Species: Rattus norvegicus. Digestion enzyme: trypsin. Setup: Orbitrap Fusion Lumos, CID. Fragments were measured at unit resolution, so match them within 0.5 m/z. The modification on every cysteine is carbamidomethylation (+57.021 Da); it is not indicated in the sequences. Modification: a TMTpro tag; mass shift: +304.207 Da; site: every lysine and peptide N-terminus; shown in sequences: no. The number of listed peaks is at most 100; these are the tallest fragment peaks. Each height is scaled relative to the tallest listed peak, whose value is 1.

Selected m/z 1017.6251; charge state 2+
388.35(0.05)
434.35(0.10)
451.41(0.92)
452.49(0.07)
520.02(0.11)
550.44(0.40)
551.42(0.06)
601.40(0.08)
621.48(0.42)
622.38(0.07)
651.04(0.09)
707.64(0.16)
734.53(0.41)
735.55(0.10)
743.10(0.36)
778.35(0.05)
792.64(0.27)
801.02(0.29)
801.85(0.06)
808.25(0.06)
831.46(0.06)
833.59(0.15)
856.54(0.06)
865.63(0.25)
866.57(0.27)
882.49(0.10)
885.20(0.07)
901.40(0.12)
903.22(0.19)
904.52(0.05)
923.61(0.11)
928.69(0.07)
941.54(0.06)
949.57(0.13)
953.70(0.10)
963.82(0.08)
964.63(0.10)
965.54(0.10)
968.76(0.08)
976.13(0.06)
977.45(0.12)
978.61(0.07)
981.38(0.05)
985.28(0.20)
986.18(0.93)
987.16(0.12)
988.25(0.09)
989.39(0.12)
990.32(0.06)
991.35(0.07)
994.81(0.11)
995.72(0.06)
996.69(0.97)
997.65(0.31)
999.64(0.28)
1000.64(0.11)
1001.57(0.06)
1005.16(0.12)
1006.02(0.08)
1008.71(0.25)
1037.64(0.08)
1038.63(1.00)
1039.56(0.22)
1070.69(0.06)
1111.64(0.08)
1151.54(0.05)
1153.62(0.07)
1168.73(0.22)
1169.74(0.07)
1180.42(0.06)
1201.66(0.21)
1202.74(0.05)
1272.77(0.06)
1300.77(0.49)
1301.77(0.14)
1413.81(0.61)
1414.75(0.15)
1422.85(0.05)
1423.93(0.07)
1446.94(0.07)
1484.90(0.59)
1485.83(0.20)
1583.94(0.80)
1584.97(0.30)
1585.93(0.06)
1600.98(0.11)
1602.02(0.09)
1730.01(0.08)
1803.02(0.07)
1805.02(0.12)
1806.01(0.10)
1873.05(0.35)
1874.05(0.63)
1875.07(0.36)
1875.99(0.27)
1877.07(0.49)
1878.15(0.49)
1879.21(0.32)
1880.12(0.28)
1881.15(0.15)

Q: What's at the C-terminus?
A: Lysine, written K.

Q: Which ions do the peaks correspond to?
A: 451.41 y1 | 550.44 y2 | 621.48 y3 | 734.53 y4 | 833.59 y5 | 996.69 y6 | 1111.64 y7 | 1168.73 y8 | 1600.98 y9 | 801.02 y9²⁺ | 866.57 b2 | 923.61 b3 | 1038.63 b4 | 1201.66 b5 | 601.40 b5²⁺ | 1300.77 b6 | 651.04 b6²⁺ | 1413.81 b7 | 707.64 b7²⁺ | 1484.90 b8 | 743.10 b8²⁺ | 1583.94 b9 | 1272.77 a6 | 434.35 b1 or y1-NH3 | 1008.71 precursor-H2O²⁺ | 452.49 y1 isotope | 551.42 y2 isotope | 622.38 y3 isotope | 735.55 y4 isotope | 997.65 y6 isotope | 1039.56 b4 isotope | 1169.74 y8 isotope | 1202.74 b5 isotope | 1301.77 b6 isotope | 1414.75 b7 isotope | 1485.83 b8 isotope | 1584.97 b9 isotope | 1602.02 y9 isotope

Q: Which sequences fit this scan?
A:
1. EKGDYVLAVK	0.99

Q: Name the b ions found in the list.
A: b2, b3, b4, b5, b6, b7, b8 and b9.